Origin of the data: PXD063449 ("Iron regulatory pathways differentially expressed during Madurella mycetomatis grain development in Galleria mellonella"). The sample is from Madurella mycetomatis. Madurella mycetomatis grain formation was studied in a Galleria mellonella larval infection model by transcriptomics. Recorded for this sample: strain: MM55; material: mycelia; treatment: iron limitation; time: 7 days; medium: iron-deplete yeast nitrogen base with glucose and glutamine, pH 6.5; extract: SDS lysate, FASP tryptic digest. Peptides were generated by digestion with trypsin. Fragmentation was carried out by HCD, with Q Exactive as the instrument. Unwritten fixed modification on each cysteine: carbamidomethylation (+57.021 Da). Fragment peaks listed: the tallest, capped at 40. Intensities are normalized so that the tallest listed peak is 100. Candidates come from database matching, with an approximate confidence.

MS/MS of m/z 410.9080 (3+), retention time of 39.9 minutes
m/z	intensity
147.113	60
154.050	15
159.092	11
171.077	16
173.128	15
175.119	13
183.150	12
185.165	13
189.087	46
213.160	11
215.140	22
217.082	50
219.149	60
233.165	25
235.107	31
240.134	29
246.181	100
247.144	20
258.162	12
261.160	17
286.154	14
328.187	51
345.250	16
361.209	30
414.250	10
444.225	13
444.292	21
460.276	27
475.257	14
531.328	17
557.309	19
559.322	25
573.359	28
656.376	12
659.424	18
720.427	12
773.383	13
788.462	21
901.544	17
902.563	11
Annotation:
y2	246.181
y1	147.113
y6	788.462
internal LEKW	557.309
y5	659.424
y4	531.328
y7	901.544
y3	345.250
y3++	173.128
internal EKW	444.225
imm. W	159.092
internal KWV	414.250
Best candidate: LSELEKWVVK (firm)
Calculated mass: 1229.7020 Da
Matched intensity: 33%
Backbone bonds with an ion: 7 of 9
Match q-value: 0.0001
Protein: 40S ribosomal protein S22 (MMYC01_208486, A0A175VRR2)
Protein positions: 83-92
Protein's organism: Madurella mycetomatis
Residues the ladder does not order: L1-E3